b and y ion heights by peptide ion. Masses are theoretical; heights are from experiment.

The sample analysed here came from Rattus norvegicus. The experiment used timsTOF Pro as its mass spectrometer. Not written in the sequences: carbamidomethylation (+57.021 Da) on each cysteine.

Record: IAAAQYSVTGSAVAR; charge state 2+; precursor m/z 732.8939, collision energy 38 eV
246.16: 519 y(2)
256.17: 607 b(3)
327.20: 208 b(4)
345.22: 999 y(3)
455.26: 655 b(5)
503.29: 599 y(5)
560.32: 512 y(6)
618.32: 583 b(6)
661.36: 759 y(7)
705.36: 248 b(7)
760.43: 431 y(8)
847.46: 576 y(9)
1010.53: 424 y(10)
1138.59: 408 y(11)
1219.63: 80 b(13)

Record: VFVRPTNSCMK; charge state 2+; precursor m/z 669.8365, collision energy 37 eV
278.15: 999 y(2)
438.18: 900 y(3)
639.26: 888 y(5)
740.31: 284 y(6)
814.46: 938 b(7)
1061.52: 703 b(9)
1092.53: 679 y(9)

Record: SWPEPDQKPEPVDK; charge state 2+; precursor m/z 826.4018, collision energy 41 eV
274.12: 838 b(2)
458.26: 781 y(4)
500.21: 689 b(4)
684.36: 539 y(6)
812.45: 723 y(7)
940.51: 999 y(8)
1152.59: 586 y(10)
1378.68: 344 y(12)

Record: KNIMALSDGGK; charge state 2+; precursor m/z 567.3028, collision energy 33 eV
261.16: 471 y(3)
356.23: 269 b(3)
376.18: 749 y(4)
463.21: 999 y(5)
558.31: 663 b(5)
576.30: 298 y(6)
647.34: 471 y(7)
671.39: 432 b(6)
778.38: 442 y(8)
873.45: 221 b(8)
891.46: 605 y(9)
987.49: 528 b(10)
1005.50: 624 y(10)

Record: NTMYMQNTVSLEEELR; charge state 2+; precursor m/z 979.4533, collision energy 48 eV
288.20: 736 y(2)
347.14: 560 b(3)
510.20: 384 b(4)
546.29: 999 y(4)
769.30: 263 b(6)
788.41: 505 y(6)
875.45: 373 y(7)
883.34: 637 b(7)
974.52: 758 y(8)
984.39: 571 b(8)
1075.56: 538 y(9)
1189.61: 680 y(10)
1317.66: 340 y(11)
1611.77: 318 y(13)

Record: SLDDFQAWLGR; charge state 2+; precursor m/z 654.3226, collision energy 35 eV
232.14: 482 y(2)
316.15: 679 b(3)
345.22: 557 y(3)
431.18: 999 b(4)
531.30: 428 y(4)
578.25: 455 b(5)
602.34: 802 y(5)
706.30: 279 b(6)
730.40: 177 y(6)
877.47: 421 y(7)
992.49: 394 y(8)
1107.52: 367 y(9)

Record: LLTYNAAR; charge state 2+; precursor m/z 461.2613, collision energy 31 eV
227.18: 496 b(2)
317.19: 415 y(3)
431.24: 999 y(4)
594.30: 816 y(5)
695.35: 877 y(6)
808.43: 741 y(7)

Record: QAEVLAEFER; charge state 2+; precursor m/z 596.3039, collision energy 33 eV
329.15: 227 b(3)
428.21: 583 b(4)
580.27: 401 y(4)
651.31: 999 y(5)
764.39: 333 y(6)
863.46: 363 y(7)
992.50: 931 y(8)
1063.54: 575 y(9)

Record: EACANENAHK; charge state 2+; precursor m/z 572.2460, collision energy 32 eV
284.17: 462 y(2)
355.21: 879 y(3)
469.25: 253 y(4)
598.29: 343 y(5)
675.24: 581 b(6)
712.34: 686 y(6)
783.37: 693 y(7)
860.32: 276 b(8)
943.41: 999 y(8)
997.38: 373 b(9)

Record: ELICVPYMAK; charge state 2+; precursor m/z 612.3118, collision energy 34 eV
218.15: 565 y(2)
243.13: 434 b(2)
349.19: 344 y(3)
356.22: 393 b(3)
516.25: 455 b(4)
609.31: 999 y(5)
708.37: 717 y(6)
712.37: 296 b(6)
868.41: 641 y(7)
981.49: 565 y(8)